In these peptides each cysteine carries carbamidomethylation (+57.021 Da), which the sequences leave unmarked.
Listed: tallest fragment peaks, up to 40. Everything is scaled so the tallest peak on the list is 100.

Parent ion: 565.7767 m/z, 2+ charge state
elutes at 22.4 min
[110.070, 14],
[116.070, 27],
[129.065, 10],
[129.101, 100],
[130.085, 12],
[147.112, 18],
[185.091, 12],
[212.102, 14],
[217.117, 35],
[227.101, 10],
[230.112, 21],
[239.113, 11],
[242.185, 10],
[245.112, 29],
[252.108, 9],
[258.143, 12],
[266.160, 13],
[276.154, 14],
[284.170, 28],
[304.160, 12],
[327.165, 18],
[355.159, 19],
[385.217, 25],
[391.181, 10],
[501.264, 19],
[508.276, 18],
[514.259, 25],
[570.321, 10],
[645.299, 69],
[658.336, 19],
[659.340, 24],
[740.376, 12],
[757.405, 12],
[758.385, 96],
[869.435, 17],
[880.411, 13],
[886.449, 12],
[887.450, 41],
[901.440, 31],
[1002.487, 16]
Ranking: {"GATE(me)LMETHK": "probable"}
Modifications: methylation on E4 | Elemental formula: C47H79N13O17S | Matched intensity: 66% | Protein's organism: Flavobacterium johnsoniae | Order not shown by the fragments: G1-A2
Interpreted peaks: 110.070 (immonium H); 129.065 (b2); 129.101 (y1-H2O); 130.085 (y1-NH3); 147.112 (y1); 212.102 (b3-H2O); 217.117 (internal TE(me)-CO); 227.101 (internal TE(me)-H2O); 230.112 (b3); 239.113 (internal TH); 245.112 (internal TE(me)); 266.160 (y2-H2O); 284.170 (y2); 355.159 (b4-H2O); 385.217 (y3); 514.259 (y4); 645.299 (y5); 740.376 (y6-H2O); 758.385 (y6); 901.440 (y7); 1002.487 (y8)

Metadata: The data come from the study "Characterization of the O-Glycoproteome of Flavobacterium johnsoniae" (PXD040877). Species of origin: Flavobacterium johnsoniae UW101. Sample details: strain: UW101; material: soluble fraction; extract: SDS-PAGE gel bands, trypsin digest. Protease for the digest: trypsin. The instrument in this experiment was Orbitrap Fusion Lumos.